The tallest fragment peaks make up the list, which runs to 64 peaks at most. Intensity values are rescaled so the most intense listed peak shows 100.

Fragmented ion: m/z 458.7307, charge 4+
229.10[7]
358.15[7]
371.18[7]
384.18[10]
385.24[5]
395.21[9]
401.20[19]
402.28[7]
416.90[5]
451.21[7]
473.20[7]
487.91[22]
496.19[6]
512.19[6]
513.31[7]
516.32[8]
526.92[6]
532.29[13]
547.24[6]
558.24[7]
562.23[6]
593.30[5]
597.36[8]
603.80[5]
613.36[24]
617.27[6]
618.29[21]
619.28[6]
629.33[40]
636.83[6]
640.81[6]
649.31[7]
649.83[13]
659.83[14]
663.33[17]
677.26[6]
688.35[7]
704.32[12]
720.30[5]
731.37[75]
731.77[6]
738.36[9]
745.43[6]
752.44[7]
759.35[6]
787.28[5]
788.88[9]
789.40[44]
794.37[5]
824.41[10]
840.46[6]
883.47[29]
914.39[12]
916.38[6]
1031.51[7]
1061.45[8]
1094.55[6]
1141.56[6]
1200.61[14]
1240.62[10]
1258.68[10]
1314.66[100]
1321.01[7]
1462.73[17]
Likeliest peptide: ALADFGGHYMRPDLIR
Posterior probability: 99%
Lower-ranked matches: -
Intensity explained: 48% | Protein's organism: Periconia digitata | Order taken from the database: A1-L2, Y9-M10, D13-R16
Peak identities: GHY internal 358.15; y6²⁺ 385.24; YMR internal 451.21; y12³⁺ 487.91; y4 516.32; y8²⁺ 532.29; y5 613.36; y10²⁺ 629.33; y11-NH3²⁺ 649.31; y12²⁺ 731.37; y6-NH3 752.44; y13²⁺ 788.88; y14²⁺ 824.41; y7-NH3 883.47; y9 1200.61; y10-NH3 1240.62; y11 1314.66

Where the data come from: The sample was sourced from Periconia digitata. Recorded for this sample: strain: Y3 (CNCM I-4278); material: mycelium. The sample was digested using trypsin. The data come from timsTOF Pro.